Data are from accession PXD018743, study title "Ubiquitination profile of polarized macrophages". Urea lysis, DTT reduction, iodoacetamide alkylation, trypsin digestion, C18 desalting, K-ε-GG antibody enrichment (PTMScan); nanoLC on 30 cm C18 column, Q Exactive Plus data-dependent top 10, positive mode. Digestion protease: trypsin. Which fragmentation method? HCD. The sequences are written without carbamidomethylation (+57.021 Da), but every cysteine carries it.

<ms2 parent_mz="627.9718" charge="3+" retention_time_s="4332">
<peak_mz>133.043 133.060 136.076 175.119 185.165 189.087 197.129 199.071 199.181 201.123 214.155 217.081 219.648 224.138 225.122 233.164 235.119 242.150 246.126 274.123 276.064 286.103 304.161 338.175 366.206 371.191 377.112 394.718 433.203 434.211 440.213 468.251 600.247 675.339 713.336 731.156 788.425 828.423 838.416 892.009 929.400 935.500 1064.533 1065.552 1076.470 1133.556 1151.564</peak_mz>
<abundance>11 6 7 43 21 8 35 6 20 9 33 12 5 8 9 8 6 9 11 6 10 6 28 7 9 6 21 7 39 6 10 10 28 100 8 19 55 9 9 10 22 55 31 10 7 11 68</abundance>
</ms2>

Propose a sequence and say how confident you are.
QLTDCISEFLK(gg)EER (near certain)

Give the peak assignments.
y1 (175.119), y2 (304.161), y3 (433.203), y4 (675.339), y4 2+ (338.175), y5 (788.425), y5 2+ (394.718), y6 (935.500), y6 2+ (468.251), y7 (1064.533), y8 (1151.564), b2 (242.150), y8-H2O (1133.556), b2-H2O (224.138), b2-NH3 (225.122), b4-H2O (440.213), b5-H2O (600.247), b6-H2O (713.336), b8-H2O (929.400), b9-H2O (1076.470), a2 (214.155), int TD-CO (189.087), int TD-H2O (199.071), int IS (201.123), int TD (217.081), int CI-CO (246.126), int CI (274.123), int DC (276.064), int TDC (377.112), immonium C(cam) (133.043)